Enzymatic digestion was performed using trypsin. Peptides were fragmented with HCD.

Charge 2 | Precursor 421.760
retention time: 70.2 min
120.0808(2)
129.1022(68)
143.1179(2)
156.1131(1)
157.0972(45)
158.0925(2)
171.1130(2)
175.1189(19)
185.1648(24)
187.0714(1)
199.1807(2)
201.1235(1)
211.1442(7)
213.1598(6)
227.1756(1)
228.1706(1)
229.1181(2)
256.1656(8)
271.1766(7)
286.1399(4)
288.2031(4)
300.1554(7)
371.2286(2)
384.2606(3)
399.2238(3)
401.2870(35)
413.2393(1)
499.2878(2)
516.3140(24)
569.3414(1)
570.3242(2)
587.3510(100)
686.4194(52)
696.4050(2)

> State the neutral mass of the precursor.
The calculation (m/z − 1.00728) × 2 returns 841.505 Da.

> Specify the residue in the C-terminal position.
It is arginine (R).

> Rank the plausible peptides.
[Carbamyl]-LVADLIR 90%

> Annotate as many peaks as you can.
a1 = 129.1022; internal-VA-CO = 143.1179; b1 = 157.0972; y1-NH3 = 158.0925; internal-VA = 171.1130; y1 = 175.1189; internal-AD = 187.0714; internal-LI-CO = 199.1807; internal-DL-CO = 201.1235; internal-LI = 227.1756; a2 = 228.1706; internal-DL = 229.1181; b2 = 256.1656; y2-NH3 = 271.1766; internal-VAD = 286.1399; y2 = 288.2031; internal-ADL = 300.1554; y3-NH3 = 384.2606; internal-VADL = 399.2238; y3 = 401.2870; internal-ADLI = 413.2393; y4-NH3 = 499.2878; y4 = 516.3140; y5-H2O = 569.3414; y5-NH3 = 570.3242; y5 = 587.3510; y6 = 686.4194